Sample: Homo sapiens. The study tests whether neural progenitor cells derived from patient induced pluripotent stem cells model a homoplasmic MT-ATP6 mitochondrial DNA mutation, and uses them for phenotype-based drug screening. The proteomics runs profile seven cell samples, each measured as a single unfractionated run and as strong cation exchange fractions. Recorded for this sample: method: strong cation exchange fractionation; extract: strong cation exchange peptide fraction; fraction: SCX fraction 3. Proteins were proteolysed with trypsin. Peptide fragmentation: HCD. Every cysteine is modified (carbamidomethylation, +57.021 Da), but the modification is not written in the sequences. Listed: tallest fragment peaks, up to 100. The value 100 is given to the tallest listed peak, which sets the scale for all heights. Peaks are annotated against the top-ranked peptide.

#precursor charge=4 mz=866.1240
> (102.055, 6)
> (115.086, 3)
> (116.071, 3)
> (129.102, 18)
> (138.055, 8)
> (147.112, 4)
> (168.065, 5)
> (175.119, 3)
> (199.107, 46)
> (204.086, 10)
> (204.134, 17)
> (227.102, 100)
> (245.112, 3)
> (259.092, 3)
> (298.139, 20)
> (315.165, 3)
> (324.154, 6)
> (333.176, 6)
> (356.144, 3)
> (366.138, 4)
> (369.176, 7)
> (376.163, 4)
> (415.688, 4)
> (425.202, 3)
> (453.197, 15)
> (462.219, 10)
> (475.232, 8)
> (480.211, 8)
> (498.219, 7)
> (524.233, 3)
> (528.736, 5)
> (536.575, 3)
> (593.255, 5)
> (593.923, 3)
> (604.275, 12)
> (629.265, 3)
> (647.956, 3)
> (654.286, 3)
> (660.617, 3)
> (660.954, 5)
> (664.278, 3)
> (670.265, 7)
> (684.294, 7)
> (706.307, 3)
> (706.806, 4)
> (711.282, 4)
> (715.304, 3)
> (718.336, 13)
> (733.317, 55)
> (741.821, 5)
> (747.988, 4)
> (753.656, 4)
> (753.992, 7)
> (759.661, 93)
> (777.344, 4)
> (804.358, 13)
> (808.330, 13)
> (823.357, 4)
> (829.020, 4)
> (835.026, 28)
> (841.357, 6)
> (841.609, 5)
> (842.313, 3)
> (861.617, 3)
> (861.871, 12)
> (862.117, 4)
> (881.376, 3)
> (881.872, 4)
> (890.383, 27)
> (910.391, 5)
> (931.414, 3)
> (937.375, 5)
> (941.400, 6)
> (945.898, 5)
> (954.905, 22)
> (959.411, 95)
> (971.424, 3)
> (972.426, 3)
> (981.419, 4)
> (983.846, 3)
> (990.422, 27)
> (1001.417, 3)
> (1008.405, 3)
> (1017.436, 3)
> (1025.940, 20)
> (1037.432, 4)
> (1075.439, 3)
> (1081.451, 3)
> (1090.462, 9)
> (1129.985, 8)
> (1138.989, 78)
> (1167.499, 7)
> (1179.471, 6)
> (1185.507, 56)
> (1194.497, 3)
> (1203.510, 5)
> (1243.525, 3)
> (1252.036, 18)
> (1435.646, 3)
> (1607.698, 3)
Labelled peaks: [(102.055, "E immonium"), (129.102, "y_1-H2O"), (147.112, "y_1"), (199.107, "b_2-NH3"), (204.134, "y_2"), (227.102, "internal EP"), (259.092, "internal EE"), (298.139, "internal PEA"), (315.165, "y_3-H2O"), (324.154, "internal PEP"), (333.176, "y_3"), (356.144, "internal EEP"), (369.176, "internal PEAA"), (376.163, "b_3"), (415.688, "b_7++"), (453.197, "internal EPEP"), (462.219, "y_4"), (475.232, "b_4"), (480.211, "b_8++"), (498.219, "internal PEAAE"), (524.233, "internal PEPEA"), (528.736, "b_9++"), (536.575, "y_16+++"), (593.255, "b_10++"), (593.923, "y_18+++"), (604.275, "b_5"), (654.286, "y_13++"), (660.617, "y_20+++"), (660.954, "y_20+++ isotope"), (664.278, "y_6"), (684.294, "y_21+++"), (706.307, "b_12++"), (706.806, "b_12++ isotope"), (715.304, "b_6-H2O"), (718.336, "y_14++"), (733.317, "b_6"), (741.821, "b_13++"), (759.661, "y_23+++"), (777.344, "b_14++"), (804.358, "y_16++"), (808.330, "y_8"), (835.026, "y_25+++"), (861.617, "prec-H2O++++"), (861.871, "y_17++"), (881.376, "y_18-H2O++"), (881.872, "y_18-NH3++"), (890.383, "y_18++"), (910.391, "y_27+++"), (931.414, "a_8"), (937.375, "y_9"), (941.400, "b_8-H2O"), (945.898, "y_19-H2O++"), (954.905, "y_19++"), (959.411, "b_8"), (981.419, "y_20-H2O++"), (990.422, "y_20++"), (1008.405, "y_10"), (1017.436, "y_21-NH3++"), (1025.940, "y_21++"), (1081.451, "y_22-H2O++"), (1090.462, "y_22++"), (1129.985, "y_23-H2O++"), (1138.989, "y_23++"), (1167.499, "b_10-H2O"), (1179.471, "y_12"), (1185.507, "b_10"), (1194.497, "y_24-H2O++"), (1203.510, "y_24++"), (1243.525, "y_25-NH3++"), (1252.036, "y_25++"), (1607.698, "y_16")]
ID: KSCVEEPEPEPEAAEGDGDKKGNAEGSSDEEGK
Conf.: 0.99
PTMs: only the fixed ones
Chemical formula: C138H217N39O63S
Monoisotopic mass: 3460.4696 Da
Precursor mass error: -0.8 ppm
Share of listed intensity explained: 90%
Order not shown by the fragments: K1-C3, G18-D19, G22-N23, G26-S27, S28-D29